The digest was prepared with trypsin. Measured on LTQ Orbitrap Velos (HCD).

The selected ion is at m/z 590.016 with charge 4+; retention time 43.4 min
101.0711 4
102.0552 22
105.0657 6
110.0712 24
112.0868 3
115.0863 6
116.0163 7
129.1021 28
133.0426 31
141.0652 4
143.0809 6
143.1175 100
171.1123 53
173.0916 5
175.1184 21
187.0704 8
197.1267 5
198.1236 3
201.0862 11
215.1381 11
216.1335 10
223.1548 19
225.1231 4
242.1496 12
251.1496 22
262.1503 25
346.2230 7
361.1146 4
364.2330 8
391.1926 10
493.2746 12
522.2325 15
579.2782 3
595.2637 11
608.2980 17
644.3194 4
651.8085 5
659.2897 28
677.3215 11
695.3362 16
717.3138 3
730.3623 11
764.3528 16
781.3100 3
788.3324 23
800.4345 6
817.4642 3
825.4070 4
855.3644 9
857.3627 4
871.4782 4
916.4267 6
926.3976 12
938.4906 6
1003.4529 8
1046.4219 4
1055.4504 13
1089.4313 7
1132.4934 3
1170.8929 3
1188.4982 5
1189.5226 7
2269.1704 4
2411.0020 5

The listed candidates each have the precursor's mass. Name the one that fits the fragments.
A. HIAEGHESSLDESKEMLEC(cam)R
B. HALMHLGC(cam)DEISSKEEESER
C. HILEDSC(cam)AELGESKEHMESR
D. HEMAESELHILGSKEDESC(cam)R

C = HILEDSC(cam)AELGESKEHMESR.

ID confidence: 99%
Peak assignments: 102.0552 is imm E, 110.0712 is imm H, 112.0868 is imm R-NH3, 133.0426 is imm C(cam), 143.1175 is internal-LG-CO, 171.1123 is internal-LG, 173.0916 is internal-AE-CO, 175.1184 is y1, 187.0704 is internal-GE, 198.1236 is internal-SK-H2O, 201.0862 is internal-AE, 216.1335 is internal-SK, 223.1548 is a2, 251.1496 is b2, 262.1503 is y2, 346.2230 is b3-H2O, 361.1146 is internal-C(cam)AE, 364.2330 is b3, 391.1926 is y3, 493.2746 is b4, 522.2325 is y4, 595.2637 is y10++, 608.2980 is b5, 651.8085 is y11++, 659.2897 is y5, 677.3215 is b6-H2O, 695.3362 is b6, 788.3324 is y6, 855.3644 is b7, 916.4267 is y7, 926.3976 is b8, 1003.4529 is y8, 1055.4504 is b9, 1132.4934 is y9, 1189.5226 is y10